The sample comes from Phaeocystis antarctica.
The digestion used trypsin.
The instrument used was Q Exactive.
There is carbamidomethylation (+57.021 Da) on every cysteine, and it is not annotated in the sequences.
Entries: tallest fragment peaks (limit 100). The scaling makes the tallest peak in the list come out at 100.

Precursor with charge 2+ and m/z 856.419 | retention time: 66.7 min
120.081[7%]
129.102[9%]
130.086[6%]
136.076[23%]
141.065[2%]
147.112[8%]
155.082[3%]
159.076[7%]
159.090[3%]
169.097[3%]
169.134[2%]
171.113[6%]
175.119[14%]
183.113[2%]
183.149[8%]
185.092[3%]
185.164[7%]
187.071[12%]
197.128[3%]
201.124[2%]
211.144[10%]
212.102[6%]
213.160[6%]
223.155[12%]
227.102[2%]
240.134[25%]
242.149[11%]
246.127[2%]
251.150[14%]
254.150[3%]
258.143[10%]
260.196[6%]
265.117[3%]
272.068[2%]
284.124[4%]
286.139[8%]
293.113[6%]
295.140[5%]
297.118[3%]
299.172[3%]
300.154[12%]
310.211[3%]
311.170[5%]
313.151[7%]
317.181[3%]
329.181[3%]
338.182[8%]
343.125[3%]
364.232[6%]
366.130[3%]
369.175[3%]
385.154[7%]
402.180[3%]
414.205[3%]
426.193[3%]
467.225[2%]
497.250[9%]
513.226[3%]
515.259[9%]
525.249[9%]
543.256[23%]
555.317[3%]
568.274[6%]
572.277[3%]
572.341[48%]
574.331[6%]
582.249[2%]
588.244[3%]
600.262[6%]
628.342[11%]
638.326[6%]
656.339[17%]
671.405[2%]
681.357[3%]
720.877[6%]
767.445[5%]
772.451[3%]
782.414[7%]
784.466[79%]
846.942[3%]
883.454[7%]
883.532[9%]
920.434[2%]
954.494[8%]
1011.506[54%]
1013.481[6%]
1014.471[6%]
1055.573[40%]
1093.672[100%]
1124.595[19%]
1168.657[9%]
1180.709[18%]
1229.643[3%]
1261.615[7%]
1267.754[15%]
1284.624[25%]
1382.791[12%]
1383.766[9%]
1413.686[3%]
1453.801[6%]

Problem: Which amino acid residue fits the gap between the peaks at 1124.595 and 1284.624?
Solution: Observed 160.029, residue mass 160.031, matched to cysteine (C) with carbamidomethylation.

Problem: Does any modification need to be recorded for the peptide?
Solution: No modification to report.

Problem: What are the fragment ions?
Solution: 175.12 is y1 +R, 338.18 is y2 +Y, 467.23 is y3 +E, 568.27 is y4 +T, 681.36 is y5 +L, 883.45 is y7 +TT, 954.49 is y8 +A, 1011.51 is y9 +G, 1124.60 is y10 +I, 1284.62 is y11 +C, 187.07 is b2 +GE, 300.15 is b3 +L, 588.24 is b5 +QC, 497.25 is y9-H2O++, 1013.48 is b10-H2O, 159.08 is a2, 242.15 is internal-IGA, 402.18 is internal-LQC, 136.08 is imm Y

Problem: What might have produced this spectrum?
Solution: GELQCIGATTLTEYR [99%]
Probable co-eluting peptide: GTVADSSPIVPISAQLR (2+), giving 258.14 is b3, 329.18 is b4, 574.33 is y5, 784.47 is y7, 883.53 is y8, 1093.67 is y10, 1180.71 is y11, 1453.80 is y14